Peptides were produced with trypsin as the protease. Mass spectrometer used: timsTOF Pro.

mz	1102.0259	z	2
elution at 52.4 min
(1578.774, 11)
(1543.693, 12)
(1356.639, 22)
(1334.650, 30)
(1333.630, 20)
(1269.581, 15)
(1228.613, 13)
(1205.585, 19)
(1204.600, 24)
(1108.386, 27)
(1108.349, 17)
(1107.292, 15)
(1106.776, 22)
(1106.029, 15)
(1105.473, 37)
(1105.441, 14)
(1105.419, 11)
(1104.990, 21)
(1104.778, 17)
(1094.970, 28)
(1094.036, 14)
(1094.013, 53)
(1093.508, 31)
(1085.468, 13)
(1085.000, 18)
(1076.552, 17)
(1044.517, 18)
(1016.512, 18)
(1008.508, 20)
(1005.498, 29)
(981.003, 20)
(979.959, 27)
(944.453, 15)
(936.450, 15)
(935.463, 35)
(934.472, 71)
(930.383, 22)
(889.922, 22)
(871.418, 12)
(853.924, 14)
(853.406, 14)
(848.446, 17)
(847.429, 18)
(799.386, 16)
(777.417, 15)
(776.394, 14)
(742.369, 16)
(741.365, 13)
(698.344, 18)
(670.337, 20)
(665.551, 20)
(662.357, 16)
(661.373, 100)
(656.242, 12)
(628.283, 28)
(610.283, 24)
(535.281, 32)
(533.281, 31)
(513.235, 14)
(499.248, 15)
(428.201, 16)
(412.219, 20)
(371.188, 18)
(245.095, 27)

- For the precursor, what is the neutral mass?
  First m/z − 1.00728, then × 2: 2202.037 Da.

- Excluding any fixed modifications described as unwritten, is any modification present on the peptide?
  Negative.

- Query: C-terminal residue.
  Arginine, written R.

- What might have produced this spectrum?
  DGAALAELEEQAASADKPNFR (0.99)

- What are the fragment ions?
  internal ADKP at 412.219, b(6)+ at 499.248, y(4)+ at 533.281, b(7)-H2O+ at 610.283, b(7)+ at 628.283, y(5)+ at 661.373, b(8)+ at 741.365, y(6)+ at 776.394, y(7)+ at 847.429, y(8)+ at 934.472, y(17)-NH3++ at 936.450, y(9)+ at 1005.498, y(20)++ at 1044.517, y(10)+ at 1076.552, parent-NH3++ at 1093.508, parent-NH3++ iso1 at 1094.013, y(11)+ at 1204.600, b(13)+ at 1269.581, y(12)+ at 1333.630, b(14)+ at 1356.639